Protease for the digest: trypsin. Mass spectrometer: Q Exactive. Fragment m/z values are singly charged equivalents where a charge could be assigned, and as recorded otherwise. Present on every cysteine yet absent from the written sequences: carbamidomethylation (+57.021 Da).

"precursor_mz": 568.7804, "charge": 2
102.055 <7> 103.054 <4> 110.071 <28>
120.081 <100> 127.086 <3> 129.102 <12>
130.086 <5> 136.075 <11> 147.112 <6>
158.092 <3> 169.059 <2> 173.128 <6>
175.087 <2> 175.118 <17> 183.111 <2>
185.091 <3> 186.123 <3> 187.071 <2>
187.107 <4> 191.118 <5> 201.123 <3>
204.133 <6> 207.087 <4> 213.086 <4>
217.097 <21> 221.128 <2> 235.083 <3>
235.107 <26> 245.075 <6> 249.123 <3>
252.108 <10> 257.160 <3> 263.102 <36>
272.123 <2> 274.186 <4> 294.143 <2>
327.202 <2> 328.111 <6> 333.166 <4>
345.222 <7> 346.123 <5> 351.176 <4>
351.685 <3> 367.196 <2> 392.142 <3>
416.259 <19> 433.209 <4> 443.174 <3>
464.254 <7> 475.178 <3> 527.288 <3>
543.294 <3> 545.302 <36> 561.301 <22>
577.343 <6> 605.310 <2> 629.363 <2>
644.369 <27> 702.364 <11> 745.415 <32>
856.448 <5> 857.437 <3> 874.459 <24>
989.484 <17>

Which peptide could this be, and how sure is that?
FDETVEAAVR, 0.99

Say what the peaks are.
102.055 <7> [immonium E] 103.054 <4> [unassigned] 110.071 <28> [unassigned]
120.081 <100> [immonium F] 127.086 <3> [unassigned] 129.102 <12> [unassigned]
130.086 <5> [unassigned] 136.075 <11> [unassigned] 147.112 <6> [unassigned]
158.092 <3> [y1-NH3] 169.059 <2> [unassigned] 173.128 <6> [int(TV-CO)]
175.087 <2> [unassigned] 175.118 <17> [y1] 183.111 <2> [int(TV-H2O)]
185.091 <3> [unassigned] 186.123 <3> [unassigned] 187.071 <2> [unassigned]
187.107 <4> [unassigned] 191.118 <5> [unassigned] 201.123 <3> [int(TV)]
204.133 <6> [unassigned] 207.087 <4> [unassigned] 213.086 <4> [unassigned]
217.097 <21> [unassigned] 221.128 <2> [unassigned] 235.083 <3> [unassigned]
235.107 <26> [a2] 245.075 <6> [int(DE)] 249.123 <3> [unassigned]
252.108 <10> [unassigned] 257.160 <3> [y2-NH3] 263.102 <36> [b2]
272.123 <2> [int(EAA)] 274.186 <4> [y2] 294.143 <2> [unassigned]
327.202 <2> [unassigned] 328.111 <6> [int(DET-H2O)] 333.166 <4> [unassigned]
345.222 <7> [y3] 346.123 <5> [int(DET)] 351.176 <4> [unassigned]
351.685 <3> [unassigned] 367.196 <2> [unassigned] 392.142 <3> [b3]
416.259 <19> [y4] 433.209 <4> [unassigned] 443.174 <3> [unassigned]
464.254 <7> [unassigned] 475.178 <3> [b4-H2O] 527.288 <3> [y5-H2O]
543.294 <3> [unassigned] 545.302 <36> [y5] 561.301 <22> [unassigned]
577.343 <6> [unassigned] 605.310 <2> [unassigned] 629.363 <2> [unassigned]
644.369 <27> [y6] 702.364 <11> [unassigned] 745.415 <32> [y7]
856.448 <5> [y8-H2O] 857.437 <3> [y8-NH3] 874.459 <24> [y8]
989.484 <17> [y9]

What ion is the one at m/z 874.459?
The m/z 874.459 peak is y8, meaning the last 8 residues (ETVEAAVR), charge 1+.

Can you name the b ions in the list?
b2 and b3.

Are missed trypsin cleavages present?
It has none.